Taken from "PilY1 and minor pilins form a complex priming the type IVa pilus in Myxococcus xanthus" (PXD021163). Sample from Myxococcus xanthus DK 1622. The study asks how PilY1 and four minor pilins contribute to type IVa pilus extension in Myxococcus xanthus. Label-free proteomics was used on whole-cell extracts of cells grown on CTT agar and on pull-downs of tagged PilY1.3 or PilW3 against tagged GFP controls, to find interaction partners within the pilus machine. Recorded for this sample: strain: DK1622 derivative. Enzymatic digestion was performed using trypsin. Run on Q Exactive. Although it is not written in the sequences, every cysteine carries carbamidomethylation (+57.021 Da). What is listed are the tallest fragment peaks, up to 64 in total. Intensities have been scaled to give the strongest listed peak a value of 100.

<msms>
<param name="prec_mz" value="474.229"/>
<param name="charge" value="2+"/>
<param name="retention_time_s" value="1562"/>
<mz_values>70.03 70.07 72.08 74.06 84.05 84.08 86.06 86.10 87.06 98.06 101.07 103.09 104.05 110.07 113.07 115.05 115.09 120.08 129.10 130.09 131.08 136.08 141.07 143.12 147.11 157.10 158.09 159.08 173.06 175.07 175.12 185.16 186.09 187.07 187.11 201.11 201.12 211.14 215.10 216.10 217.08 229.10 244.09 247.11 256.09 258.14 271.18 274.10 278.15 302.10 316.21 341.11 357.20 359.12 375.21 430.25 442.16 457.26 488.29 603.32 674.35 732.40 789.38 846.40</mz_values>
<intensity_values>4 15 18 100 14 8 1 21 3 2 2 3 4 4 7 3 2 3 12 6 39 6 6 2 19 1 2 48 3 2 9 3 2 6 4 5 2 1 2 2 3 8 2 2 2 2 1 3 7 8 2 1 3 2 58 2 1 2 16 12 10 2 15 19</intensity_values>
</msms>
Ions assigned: 147.11 (y_1), 278.15 (y_2), 375.21 (y_3), 488.29 (y_4), 603.32 (y_5), 674.35 (y_6), 789.38 (y_7), 846.40 (y_8), 159.08 (b_2), 274.10 (b_3), 129.10 (y_1-H2O), 130.09 (y_1-NH3), 357.20 (y_3-H2O), 141.07 (b_2-H2O), 256.09 (b_3-H2O), 442.16 (b_5-H2O), 74.06 (a_1), 131.08 (a_2), 173.06 (internal-GN(+0.98)), 187.07 (internal-N(+0.98)A), 201.11 (internal-PM-CO), 211.14 (internal-LP), 229.10 (internal-PM), 244.09 (internal-GN(+0.98)A), 302.10 (internal-N(+0.98)AD), 359.12 (internal-GN(+0.98)AD), 70.07 (P immonium), 84.08 (K-NH3 immonium), 86.10 (L/I immonium), 104.05 (M immonium)
Call: TGN(+0.98)ADLPMK (high)
Modified residues: deamidation on N3
Calculated monoisotopic mass: 946.4430 Da
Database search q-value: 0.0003
Observed mass: 946.443 Da